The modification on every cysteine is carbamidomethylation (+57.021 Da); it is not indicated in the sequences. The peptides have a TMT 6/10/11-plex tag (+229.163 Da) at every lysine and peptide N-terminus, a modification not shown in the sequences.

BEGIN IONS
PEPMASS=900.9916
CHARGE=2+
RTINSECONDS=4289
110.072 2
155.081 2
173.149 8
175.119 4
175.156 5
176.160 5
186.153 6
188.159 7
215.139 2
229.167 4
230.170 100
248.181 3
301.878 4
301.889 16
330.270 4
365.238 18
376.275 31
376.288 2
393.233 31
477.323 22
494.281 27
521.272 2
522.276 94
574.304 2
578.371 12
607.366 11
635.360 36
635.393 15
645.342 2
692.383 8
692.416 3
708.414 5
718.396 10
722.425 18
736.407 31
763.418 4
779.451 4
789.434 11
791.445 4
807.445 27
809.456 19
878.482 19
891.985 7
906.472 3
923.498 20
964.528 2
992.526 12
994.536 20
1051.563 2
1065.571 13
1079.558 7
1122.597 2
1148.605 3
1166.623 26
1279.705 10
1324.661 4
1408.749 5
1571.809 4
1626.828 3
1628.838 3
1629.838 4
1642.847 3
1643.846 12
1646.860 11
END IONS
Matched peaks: intact tag at 230.170; b2 at 522.276; b3 at 635.360; b1 at 393.233; b4 at 736.407; y1 at 376.275; b5 at 807.445; a2 at 494.281; y10 at 1166.623; y2 at 477.323; y8 at 994.536; y7 at 923.498; y6 at 809.456; b6 at 878.482; a1 at 365.238; y5 at 722.425; y4 at 635.393; y9 at 1065.571; b7 at 992.526; y3 at 578.371; a3 at 607.366; b5-H2O at 789.434; y11 at 1279.705; b4-H2O at 718.396; b8 at 1079.558; prec-H2O^2+ at 891.985; y12 at 1408.749; a4 at 708.414; y6-H2O at 791.445; a5 at 779.451; b11 at 1324.661; y10-H2O at 1148.605; y7-NH3 at 906.472; int. IT at 215.139; a8 at 1051.563; a7 at 964.528
Peptide: YEITAANSSGTTK (99%)
Modified residues: only the fixed ones | Formula: C72[13C]8H131N17[15N]2O27 | Mass error: +0.9 ppm | Intensity explained: 83% | Bonds covered: 12 of 12 | Source protein: Titin (Ttn, A2ASS6) | Residues: 28336-28348 | Measured neutral mass: 1799.969 Da | Stretches of unproven order: none

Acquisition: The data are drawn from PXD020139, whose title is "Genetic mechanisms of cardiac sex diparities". organism=Mus musculus. Sample conditions: material: heart; mixed conditions: sexes and strains or genotypes in one TMT set; fraction: 3. Enzyme used for proteolysis: trypsin. Instrument and fragmentation method: Q Exactive HF, HCD.